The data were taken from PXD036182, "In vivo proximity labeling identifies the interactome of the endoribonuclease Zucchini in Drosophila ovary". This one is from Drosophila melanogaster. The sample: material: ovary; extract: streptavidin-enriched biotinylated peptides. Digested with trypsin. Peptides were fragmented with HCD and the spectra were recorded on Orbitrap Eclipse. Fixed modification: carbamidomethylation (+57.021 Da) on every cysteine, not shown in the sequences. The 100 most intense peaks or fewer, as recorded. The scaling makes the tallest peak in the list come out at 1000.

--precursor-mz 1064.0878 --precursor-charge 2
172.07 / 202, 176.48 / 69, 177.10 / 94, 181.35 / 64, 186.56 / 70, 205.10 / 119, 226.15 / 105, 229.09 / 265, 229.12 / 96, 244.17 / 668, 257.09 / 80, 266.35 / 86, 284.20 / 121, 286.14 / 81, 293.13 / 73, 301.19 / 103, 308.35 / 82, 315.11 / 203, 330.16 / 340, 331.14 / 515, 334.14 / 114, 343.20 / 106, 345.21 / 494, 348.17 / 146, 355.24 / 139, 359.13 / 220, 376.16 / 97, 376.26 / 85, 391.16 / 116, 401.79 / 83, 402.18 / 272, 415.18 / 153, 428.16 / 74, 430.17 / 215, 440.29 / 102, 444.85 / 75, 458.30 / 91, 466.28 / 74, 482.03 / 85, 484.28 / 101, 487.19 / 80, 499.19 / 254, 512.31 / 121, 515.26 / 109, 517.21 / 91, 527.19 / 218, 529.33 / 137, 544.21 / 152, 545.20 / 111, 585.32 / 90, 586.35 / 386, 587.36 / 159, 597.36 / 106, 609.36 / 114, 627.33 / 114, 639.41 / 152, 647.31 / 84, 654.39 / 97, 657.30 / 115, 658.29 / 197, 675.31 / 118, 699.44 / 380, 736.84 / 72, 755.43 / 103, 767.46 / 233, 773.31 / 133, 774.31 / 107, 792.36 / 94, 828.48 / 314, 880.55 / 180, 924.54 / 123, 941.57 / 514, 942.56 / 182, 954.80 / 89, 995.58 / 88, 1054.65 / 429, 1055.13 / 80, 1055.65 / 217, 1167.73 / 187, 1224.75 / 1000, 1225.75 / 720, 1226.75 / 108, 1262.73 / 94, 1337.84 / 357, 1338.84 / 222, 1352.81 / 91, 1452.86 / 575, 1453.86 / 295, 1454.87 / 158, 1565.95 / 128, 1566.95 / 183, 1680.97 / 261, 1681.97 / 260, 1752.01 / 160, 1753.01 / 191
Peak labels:
m/z 172.07: b2
m/z 177.10: int GF-CO
m/z 205.10: int GF
m/z 226.15: y2-H2O
m/z 229.09: b3
m/z 229.12: int DL
m/z 244.17: y2
m/z 284.20: int IGL
m/z 286.14: int DIG
m/z 334.14: int FAD
m/z 343.20: int GAIT
m/z 345.21: y3
m/z 348.17: a4
m/z 355.24: int LGAI
m/z 359.13: b4-NH3
m/z 376.16: b4
m/z 391.16: int GFAD
m/z 415.18: int ADLD
m/z 430.17: b5-NH3
m/z 440.29: y4-H2O
m/z 458.30: y4
m/z 512.31: y5-NH3
m/z 529.33: y5
m/z 544.21: b6-H2O
m/z 545.20: b6-NH3
m/z 586.35: y6
m/z 587.36: y6 isotope
m/z 647.31: a7
m/z 657.30: b7-H2O
m/z 675.31: b7
m/z 699.44: y7
m/z 773.31: b8-NH3
m/z 774.31: b8-NH3 isotope
m/z 828.48: y8
m/z 924.54: y9-NH3
m/z 941.57: y9
m/z 942.56: y9 isotope
m/z 1054.65: y10
m/z 1055.65: y10 isotope
m/z 1167.73: y11
m/z 1224.75: y12
m/z 1225.75: y12 isotope
m/z 1226.75: y12 2nd isotope
m/z 1337.84: y13
m/z 1338.84: y13 isotope
m/z 1452.86: y14
m/z 1453.86: y14 isotope
m/z 1454.87: y14 2nd isotope
m/z 1565.95: y15
m/z 1566.95: y15 isotope
m/z 1680.97: y16
m/z 1681.97: y16 isotope
m/z 1752.01: y17
m/z 1753.01: y17 isotope
First choice: GNGFADLDIGLLIELGAITPK
Conf.: 99%
Chemical formula: C97H159N23O30 | Precursor error: -0.6 ppm | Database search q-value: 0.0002 | Protein: LD30155p (lost, Q9VN21) | Species: Drosophila melanogaster | Order not shown by the fragments: G1-N2, P20-K21